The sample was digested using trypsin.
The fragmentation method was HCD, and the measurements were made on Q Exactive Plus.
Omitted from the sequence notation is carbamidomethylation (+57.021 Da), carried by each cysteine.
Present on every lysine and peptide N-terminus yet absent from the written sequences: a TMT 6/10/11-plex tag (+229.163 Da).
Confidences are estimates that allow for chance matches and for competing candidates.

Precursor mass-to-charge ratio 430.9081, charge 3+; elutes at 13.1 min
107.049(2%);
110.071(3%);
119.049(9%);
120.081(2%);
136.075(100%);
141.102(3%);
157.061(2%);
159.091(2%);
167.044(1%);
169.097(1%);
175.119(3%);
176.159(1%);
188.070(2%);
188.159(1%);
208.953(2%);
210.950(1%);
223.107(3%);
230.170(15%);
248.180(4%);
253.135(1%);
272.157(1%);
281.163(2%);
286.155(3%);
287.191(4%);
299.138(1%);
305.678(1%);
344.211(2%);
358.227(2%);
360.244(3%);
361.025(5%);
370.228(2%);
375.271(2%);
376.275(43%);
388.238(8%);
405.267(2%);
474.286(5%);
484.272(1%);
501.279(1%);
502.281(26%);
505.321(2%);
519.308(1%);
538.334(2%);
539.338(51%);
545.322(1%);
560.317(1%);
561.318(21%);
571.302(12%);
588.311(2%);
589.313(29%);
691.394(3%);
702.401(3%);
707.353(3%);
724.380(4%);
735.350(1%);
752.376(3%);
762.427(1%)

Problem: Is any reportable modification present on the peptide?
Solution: No, there is none to report.

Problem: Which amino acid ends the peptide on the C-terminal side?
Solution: Lysine, written K.

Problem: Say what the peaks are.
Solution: 136.075: immonium Y | 539.338: y2 | 376.275: y1 | 589.313: b4 | 502.281: b3 | 561.318: a4 | 230.170: intact tag | 571.302: b4-H2O | 388.238: b2 | 474.286: a3 | 724.380: a5 | 287.191: b1 | 360.244: a2 | 702.401: y3 | 752.376: b5 | 370.228: b2-H2O | 735.350: b5-NH3 | 484.272: b3-H2O

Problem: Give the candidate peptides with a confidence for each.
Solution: {"GTNSYYK": "99%"}

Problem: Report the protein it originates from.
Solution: Poly [ADP-ribose] polymerase 1 (PARP1, P26446), residues 562 to 568.

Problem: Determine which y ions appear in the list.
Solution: y1, y2 and y3.

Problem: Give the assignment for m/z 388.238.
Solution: Peak at m/z 388.238, assigned b2: the first 2 residues (GT), charge 1+.